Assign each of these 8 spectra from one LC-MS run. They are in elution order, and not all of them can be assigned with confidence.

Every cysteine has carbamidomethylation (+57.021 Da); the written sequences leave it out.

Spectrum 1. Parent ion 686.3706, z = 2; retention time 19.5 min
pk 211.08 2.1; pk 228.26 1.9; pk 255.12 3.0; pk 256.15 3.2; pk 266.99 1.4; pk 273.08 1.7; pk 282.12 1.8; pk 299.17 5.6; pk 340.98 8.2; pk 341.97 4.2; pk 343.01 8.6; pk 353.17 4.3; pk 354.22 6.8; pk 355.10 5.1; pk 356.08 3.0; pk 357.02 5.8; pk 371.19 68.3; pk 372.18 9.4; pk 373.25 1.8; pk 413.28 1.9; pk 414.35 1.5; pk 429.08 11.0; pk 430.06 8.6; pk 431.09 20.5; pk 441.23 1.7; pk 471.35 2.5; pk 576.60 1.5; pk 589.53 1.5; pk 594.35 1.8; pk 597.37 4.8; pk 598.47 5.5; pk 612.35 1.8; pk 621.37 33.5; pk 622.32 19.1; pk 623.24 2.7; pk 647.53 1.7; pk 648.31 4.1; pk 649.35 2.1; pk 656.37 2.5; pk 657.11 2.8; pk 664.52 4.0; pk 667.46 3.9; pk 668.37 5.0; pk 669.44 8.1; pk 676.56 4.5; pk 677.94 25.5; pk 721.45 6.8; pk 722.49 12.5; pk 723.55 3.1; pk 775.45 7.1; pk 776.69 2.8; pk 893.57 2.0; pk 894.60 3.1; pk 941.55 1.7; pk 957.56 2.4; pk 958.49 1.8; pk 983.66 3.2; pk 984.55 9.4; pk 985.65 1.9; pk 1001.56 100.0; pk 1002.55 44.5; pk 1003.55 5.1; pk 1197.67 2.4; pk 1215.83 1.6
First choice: RVDPETGKVTNR
Estimated probability: 0.75
Precursor neutral mass: 1370.727 Da
Ion assignments:
ion	m/z
y9	1001.56
b3	371.19
y9 M+1	1002.55
y9-NH3	984.55
b3 M+1	372.18
a3	343.01
y7	775.45
b3-NH3	354.22
b5	597.37
b3-H2O	353.17
y9-H2O	983.66
b2	256.15
y6-H2O	656.37
y4-H2O	471.35
y9-NH3 M+1	985.65

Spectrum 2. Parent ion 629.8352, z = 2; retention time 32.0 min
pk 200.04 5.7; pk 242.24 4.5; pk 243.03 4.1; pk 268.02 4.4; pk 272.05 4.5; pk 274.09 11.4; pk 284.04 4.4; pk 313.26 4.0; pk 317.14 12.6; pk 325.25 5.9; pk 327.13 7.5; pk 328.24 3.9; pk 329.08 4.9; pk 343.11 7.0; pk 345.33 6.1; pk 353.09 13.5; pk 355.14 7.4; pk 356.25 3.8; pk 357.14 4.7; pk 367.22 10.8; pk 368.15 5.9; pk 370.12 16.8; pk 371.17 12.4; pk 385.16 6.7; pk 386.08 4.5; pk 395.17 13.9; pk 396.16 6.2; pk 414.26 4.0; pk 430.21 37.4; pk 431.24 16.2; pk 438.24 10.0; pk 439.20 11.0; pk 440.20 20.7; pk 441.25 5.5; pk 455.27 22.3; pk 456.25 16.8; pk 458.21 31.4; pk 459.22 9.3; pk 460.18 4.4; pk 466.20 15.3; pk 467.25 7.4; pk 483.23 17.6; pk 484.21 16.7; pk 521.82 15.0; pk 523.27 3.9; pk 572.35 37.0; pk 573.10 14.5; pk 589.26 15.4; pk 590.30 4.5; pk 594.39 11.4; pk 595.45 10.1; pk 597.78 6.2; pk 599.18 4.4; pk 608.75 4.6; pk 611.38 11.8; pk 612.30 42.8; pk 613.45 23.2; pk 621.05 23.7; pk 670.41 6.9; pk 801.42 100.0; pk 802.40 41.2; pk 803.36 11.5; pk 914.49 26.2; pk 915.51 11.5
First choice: DTKLPDNVQTK
Estimated probability: 0.85
Other contenders: DTKLGPEEITR, 0.10
Modified residues: none; Mass error: -0.5 ppm; Backbone bonds with an ion: 5 of 10; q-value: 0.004; Organism: Thermaerobacillus caldiproteolyticus; Precursor neutral mass: 1257.656 Da
Ion assignments, assuming the first:
ion	m/z
y7	801.42
y7 M+1	802.40
a4	430.21
y10²⁺	572.35
b4	458.21
y8	914.49
p-H2O²⁺	621.05
b4-H2O	440.20
y5	589.26
y9²⁺	521.82
a3	317.14
y8 M+1	915.51
b4 M+1	459.22
b3-H2O	327.13
b6	670.41
b3	345.33
y5 M+1	590.30

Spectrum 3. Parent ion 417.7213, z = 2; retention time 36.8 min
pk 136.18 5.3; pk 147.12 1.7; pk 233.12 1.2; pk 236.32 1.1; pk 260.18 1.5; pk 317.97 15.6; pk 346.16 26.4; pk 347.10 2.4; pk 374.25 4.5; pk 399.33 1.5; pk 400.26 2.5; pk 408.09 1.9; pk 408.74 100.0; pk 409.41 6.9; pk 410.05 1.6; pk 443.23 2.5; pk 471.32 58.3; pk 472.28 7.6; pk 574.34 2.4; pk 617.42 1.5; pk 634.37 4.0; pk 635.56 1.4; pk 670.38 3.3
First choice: EAYPNIK
Estimated probability: 0.95
Modified residues: none; Mass error: -0.3 ppm; Backbone bonds with an ion: 5 of 6; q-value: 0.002; Organism: Thermaerobacillus caldiproteolyticus; Precursor neutral mass: 833.428 Da
Ion assignments:
ion	m/z
p-H2O²⁺	408.74
y4	471.32
b3-H2O	346.16
y5²⁺	317.97
y4 M+1	472.28
Imm-Y	136.18
y3	374.25
y5	634.37
b6-H2O	670.38
b4-H2O	443.23
y1	147.12
y2	260.18
y5 M+1	635.56

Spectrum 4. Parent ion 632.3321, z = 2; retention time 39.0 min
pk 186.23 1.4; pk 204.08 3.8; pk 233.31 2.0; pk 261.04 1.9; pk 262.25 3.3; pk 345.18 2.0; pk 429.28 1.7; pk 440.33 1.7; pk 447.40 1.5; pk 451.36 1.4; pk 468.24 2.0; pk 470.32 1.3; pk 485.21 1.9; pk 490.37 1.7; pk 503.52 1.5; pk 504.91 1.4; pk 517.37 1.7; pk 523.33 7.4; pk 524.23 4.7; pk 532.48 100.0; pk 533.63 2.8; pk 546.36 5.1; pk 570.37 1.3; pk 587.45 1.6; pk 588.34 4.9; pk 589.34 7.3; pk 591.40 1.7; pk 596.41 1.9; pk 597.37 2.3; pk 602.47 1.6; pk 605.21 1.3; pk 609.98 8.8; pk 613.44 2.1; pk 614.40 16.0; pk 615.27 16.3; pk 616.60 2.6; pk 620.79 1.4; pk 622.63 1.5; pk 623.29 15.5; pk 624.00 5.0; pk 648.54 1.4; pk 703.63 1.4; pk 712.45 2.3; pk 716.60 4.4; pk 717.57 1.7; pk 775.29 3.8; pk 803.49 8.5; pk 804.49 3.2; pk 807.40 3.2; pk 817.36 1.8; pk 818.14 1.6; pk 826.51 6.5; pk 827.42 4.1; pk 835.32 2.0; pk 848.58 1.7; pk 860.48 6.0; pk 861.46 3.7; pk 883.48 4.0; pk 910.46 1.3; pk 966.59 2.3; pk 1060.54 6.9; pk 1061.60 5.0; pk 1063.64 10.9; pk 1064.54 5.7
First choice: AEPYSGIVKDGK
Estimated probability: 0.99
Modified residues: none; Mass error: -0.8 ppm; Backbone bonds with an ion: 6 of 11; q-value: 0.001; Organism: Thermaerobacillus caldiproteolyticus; Precursor neutral mass: 1262.650 Da
Ion assignments:
ion	m/z
y10²⁺	532.48
p-H2O²⁺	623.29
y10	1063.64
y8	803.49
y10-H2O²⁺	523.33
b10	1060.54
y10 M+1	1064.54
y5	546.36
b10 M+1	1061.60
y7	716.60
y2	204.08
y8 M+1	804.49
y9	966.59
y7 M+1	717.57

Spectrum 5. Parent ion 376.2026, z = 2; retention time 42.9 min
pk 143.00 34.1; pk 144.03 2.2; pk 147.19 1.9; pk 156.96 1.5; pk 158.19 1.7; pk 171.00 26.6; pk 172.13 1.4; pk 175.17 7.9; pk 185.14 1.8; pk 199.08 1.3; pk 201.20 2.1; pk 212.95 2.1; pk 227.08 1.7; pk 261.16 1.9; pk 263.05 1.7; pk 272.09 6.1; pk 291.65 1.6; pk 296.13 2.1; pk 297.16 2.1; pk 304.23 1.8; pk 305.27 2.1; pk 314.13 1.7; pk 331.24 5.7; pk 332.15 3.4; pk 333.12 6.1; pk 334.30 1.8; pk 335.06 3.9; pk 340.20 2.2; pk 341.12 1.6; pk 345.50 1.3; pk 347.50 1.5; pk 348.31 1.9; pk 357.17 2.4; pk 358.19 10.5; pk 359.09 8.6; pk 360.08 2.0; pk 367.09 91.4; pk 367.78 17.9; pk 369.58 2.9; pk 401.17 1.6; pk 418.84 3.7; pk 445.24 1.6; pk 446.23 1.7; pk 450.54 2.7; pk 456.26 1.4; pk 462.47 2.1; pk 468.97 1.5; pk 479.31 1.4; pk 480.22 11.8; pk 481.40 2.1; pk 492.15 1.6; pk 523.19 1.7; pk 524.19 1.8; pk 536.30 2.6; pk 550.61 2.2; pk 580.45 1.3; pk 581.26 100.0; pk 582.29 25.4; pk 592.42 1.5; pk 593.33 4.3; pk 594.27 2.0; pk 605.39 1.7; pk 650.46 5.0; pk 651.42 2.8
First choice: GITFGEK
Estimated probability: 0.65
Precursor neutral mass: 750.391 Da
Ion assignments:
ion	m/z
y5	581.26
p-H2O²⁺	367.09
a2	143.00
b2	171.00
y5 M+1	582.29
y4	480.22
b3	272.09
y3	333.12
y4 M+1	481.40

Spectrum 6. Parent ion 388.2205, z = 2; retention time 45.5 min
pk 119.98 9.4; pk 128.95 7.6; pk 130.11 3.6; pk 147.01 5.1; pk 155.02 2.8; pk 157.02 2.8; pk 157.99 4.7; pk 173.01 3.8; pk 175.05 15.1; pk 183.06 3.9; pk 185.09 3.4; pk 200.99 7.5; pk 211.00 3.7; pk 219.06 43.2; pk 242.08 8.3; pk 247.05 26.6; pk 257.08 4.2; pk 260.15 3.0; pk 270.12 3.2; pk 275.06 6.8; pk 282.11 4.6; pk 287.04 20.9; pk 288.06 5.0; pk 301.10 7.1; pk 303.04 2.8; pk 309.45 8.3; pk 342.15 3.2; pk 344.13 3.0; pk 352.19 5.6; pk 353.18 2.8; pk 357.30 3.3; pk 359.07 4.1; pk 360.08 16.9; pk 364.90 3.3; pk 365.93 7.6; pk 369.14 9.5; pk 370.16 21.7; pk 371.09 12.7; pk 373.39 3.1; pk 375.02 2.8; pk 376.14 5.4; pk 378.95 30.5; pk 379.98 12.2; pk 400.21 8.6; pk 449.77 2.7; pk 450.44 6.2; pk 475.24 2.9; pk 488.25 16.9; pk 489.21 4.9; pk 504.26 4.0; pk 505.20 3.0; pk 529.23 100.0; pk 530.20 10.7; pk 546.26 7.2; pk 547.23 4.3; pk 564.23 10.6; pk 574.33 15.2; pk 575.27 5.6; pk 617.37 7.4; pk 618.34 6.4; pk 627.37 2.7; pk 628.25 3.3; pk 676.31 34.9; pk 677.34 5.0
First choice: AESLSLR
Estimated probability: 0.80
Precursor neutral mass: 774.426 Da
Ion assignments:
ion	m/z
p-H2O²⁺	378.95
y4 or b5	488.25
y1	175.05
b2	200.99
y1-NH3	157.99
b2-H2O	183.06
a2	173.01
a3	260.15
y1-H2O	157.02

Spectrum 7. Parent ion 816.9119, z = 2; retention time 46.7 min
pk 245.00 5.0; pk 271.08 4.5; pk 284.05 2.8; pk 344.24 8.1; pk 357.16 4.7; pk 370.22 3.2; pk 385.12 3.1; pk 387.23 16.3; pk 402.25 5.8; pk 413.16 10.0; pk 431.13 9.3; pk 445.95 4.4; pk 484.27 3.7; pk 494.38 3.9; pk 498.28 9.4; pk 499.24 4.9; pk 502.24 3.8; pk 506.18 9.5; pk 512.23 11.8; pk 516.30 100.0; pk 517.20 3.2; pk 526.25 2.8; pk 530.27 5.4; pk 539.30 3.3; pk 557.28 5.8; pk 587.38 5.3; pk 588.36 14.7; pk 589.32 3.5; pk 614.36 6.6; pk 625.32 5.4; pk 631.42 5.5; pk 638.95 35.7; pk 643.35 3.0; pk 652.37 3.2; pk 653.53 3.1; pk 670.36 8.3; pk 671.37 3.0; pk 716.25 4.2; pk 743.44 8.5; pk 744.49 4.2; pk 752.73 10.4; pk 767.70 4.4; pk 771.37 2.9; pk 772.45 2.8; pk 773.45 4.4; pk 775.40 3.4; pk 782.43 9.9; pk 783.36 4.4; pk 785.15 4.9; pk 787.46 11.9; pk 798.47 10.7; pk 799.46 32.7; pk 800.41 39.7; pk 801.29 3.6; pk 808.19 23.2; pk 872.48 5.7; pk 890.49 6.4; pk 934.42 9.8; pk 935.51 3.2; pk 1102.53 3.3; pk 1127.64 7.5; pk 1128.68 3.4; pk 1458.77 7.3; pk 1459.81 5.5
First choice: KIDGITDLRDESDR
Estimated probability: 0.30
Precursor neutral mass: 1631.809 Da
Ion assignments:
ion	m/z
y11²⁺	638.95
p-H2O²⁺	808.19
y13²⁺	752.73
y4	506.18
b7	743.44
b10	1127.64
b13	1458.77
y7	890.49
y7-H2O	872.48
b13 M+1	1459.81
b3	357.16
y7²⁺	445.95
b7 M+1	744.49
b10 M+1	1128.68

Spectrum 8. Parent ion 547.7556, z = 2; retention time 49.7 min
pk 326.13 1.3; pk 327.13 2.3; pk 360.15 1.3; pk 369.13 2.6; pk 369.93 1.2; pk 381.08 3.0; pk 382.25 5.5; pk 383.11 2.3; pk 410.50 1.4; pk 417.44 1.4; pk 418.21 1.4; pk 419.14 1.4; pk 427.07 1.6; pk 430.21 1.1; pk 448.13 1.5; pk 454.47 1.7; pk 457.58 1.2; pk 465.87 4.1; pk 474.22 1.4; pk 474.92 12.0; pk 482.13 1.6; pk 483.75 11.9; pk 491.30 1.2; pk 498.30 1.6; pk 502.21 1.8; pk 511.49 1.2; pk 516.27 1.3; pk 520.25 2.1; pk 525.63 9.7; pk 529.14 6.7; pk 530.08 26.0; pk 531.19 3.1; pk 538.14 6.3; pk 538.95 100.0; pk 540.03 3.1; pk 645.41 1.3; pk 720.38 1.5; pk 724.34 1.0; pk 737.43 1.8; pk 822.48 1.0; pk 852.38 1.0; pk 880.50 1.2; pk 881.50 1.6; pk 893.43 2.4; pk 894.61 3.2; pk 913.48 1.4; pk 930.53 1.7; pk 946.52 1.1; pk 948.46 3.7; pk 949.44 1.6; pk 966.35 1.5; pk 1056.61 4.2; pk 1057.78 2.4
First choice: no reliable match
Precursor neutral mass: 1093.497 Da

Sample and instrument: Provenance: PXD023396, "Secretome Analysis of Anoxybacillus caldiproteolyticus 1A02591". This one is from Thermaerobacillus caldiproteolyticus. Sample details: strain: 1A02591; material: culture supernatant (secretome); medium: casein medium (0.3% casein, 0.2% yeast extract, artificial seawater, pH 7.5); time: 12 h growth at 55°C; extract: TCA/acetone precipitated proteins, trypsin digest; genome: JAEILW000000000. Proteolytic enzyme: trypsin. Note that the data were acquired on LTQ Orbitrap Elite with CID fragmentation. Fragment tolerance: 0.5 m/z.